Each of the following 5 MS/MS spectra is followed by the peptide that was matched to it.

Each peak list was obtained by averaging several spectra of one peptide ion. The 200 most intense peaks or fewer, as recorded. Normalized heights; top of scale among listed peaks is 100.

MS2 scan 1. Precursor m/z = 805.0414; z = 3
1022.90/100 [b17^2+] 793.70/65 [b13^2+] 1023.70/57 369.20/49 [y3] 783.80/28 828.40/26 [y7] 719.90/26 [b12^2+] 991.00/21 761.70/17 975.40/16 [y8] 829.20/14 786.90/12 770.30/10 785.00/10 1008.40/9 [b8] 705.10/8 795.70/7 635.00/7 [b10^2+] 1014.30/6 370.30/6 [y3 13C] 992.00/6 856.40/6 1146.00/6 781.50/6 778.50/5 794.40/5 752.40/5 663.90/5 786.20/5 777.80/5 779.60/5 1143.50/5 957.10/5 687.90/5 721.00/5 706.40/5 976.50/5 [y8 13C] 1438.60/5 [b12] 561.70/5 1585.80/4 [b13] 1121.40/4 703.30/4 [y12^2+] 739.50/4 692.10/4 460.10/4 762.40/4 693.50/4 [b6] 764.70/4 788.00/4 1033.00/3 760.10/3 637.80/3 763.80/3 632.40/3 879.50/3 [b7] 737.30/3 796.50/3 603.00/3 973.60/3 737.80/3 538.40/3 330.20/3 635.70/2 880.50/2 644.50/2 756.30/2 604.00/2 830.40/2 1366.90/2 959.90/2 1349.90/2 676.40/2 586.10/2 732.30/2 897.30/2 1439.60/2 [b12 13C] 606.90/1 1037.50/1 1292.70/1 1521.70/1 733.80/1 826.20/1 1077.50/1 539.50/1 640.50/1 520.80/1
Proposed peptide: KIEGQHWEIM(ox)GIM(ox)PC(cam)SDPPR - 90%
Backbone bonds with an ion: 7 of 19

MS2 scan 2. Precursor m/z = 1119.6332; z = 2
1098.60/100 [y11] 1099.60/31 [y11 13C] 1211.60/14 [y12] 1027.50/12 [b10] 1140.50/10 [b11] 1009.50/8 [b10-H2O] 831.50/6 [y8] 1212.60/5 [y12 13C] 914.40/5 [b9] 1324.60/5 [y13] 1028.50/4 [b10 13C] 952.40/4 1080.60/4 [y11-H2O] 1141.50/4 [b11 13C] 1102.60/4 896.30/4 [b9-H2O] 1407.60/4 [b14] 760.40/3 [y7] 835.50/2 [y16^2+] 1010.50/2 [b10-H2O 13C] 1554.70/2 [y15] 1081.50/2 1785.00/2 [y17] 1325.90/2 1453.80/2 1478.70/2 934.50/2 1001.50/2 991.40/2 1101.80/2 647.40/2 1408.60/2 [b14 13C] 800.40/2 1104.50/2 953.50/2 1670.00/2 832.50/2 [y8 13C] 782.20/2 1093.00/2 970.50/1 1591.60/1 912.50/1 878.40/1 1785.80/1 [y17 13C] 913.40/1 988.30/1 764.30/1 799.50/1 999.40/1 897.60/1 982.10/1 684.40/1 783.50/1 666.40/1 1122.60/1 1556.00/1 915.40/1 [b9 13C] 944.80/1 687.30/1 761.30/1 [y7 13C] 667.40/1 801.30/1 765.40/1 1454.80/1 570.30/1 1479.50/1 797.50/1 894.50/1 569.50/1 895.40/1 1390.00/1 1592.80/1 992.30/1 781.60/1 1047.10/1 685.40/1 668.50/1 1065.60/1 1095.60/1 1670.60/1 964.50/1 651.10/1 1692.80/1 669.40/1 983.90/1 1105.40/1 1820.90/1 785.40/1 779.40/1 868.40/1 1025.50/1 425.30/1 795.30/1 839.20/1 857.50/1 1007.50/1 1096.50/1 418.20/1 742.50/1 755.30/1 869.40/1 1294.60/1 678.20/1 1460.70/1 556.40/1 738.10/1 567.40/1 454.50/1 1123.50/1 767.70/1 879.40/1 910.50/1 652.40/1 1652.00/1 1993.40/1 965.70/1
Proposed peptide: LGGIIDDTELIPGLALTQTAVK - 99%
Backbone bonds with an ion: 8 of 21

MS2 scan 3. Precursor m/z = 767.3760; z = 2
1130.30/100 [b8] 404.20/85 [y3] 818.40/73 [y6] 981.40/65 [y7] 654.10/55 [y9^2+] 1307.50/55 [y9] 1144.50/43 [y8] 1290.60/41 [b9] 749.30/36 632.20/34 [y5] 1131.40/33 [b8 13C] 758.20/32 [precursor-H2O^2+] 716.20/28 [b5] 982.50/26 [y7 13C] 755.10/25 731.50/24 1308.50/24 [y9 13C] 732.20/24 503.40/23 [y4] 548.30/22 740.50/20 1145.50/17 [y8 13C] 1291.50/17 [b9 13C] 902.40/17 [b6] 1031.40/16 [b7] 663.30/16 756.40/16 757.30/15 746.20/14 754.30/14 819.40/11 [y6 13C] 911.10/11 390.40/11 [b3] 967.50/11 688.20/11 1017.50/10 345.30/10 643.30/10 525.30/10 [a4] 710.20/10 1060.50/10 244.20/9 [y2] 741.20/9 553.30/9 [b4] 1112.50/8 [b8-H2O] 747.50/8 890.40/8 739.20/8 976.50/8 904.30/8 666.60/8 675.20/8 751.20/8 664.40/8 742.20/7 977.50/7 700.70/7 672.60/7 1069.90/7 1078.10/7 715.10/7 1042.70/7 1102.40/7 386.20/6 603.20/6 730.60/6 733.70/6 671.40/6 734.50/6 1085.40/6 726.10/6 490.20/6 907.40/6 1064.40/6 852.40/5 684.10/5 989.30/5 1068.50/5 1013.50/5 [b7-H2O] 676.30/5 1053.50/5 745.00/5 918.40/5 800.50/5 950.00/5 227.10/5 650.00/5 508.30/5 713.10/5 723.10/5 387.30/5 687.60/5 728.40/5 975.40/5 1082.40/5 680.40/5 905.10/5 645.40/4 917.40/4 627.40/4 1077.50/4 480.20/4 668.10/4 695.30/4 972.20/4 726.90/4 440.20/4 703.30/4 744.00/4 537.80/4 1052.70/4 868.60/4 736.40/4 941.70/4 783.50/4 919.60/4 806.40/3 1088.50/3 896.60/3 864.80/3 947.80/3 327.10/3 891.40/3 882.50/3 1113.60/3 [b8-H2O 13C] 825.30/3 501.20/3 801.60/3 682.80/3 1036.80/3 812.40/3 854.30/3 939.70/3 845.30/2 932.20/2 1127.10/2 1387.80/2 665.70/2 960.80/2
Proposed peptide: LLYYYWEVC(cam)PK - 99%
Backbone bonds with an ion: 8 of 10

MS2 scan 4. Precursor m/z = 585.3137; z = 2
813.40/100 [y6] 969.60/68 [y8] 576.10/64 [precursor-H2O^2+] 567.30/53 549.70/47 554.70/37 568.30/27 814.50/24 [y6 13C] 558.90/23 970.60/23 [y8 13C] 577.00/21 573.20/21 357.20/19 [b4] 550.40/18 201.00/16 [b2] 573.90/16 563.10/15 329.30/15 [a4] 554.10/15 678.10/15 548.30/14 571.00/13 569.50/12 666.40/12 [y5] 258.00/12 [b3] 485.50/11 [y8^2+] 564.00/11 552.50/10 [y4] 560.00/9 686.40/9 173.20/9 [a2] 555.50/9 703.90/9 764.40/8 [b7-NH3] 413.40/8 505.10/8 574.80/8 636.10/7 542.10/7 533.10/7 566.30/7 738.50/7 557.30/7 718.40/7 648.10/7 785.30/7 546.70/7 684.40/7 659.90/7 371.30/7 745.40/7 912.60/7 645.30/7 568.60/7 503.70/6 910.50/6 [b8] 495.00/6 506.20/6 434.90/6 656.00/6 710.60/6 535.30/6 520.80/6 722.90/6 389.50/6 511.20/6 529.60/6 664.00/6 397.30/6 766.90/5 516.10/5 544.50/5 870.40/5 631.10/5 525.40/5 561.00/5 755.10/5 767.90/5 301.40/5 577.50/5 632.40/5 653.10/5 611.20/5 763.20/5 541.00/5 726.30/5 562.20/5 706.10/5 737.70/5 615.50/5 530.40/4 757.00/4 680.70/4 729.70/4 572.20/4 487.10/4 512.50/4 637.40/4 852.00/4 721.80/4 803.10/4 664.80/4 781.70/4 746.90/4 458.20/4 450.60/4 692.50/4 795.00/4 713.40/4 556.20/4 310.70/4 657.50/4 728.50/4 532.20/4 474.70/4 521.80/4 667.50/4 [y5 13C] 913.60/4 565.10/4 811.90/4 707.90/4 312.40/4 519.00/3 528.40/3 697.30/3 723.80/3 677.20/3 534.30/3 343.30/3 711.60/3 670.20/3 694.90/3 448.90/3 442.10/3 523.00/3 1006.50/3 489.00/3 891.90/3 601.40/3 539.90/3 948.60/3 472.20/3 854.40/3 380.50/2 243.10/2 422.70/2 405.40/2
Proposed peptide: SLGVFNYELK - 99%
Backbone bonds with an ion: 6 of 9

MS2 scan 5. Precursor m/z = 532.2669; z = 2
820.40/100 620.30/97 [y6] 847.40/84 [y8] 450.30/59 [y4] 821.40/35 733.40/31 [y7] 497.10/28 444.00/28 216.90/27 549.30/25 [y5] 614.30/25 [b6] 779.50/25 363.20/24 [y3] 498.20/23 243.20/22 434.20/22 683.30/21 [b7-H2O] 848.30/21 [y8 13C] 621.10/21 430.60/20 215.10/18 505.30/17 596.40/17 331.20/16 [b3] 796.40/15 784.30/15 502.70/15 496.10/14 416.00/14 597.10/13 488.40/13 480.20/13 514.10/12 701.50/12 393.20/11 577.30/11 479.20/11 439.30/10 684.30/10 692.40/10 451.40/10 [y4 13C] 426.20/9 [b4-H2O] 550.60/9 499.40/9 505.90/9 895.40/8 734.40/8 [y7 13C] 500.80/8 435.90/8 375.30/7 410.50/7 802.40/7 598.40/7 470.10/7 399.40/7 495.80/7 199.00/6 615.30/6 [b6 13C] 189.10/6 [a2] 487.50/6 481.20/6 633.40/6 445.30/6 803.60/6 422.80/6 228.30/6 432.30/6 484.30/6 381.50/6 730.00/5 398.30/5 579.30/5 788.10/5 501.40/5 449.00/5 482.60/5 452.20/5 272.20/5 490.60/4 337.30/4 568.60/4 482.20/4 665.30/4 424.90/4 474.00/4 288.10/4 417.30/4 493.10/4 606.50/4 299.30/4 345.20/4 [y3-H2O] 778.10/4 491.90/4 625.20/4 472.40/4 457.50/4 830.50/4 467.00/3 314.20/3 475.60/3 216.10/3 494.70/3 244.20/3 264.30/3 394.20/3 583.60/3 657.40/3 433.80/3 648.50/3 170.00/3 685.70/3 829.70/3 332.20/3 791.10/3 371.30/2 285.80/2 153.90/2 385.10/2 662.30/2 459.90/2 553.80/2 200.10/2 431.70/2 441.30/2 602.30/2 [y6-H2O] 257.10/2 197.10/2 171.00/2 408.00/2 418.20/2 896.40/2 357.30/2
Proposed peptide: SENLAVSSEK - 99%
Backbone bonds with an ion: 6 of 9

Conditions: The sample was prepared from Schizosaccharomyces pombe. Peptides were fragmented with CID. Fragments were measured at unit resolution, so match them within 0.5 m/z.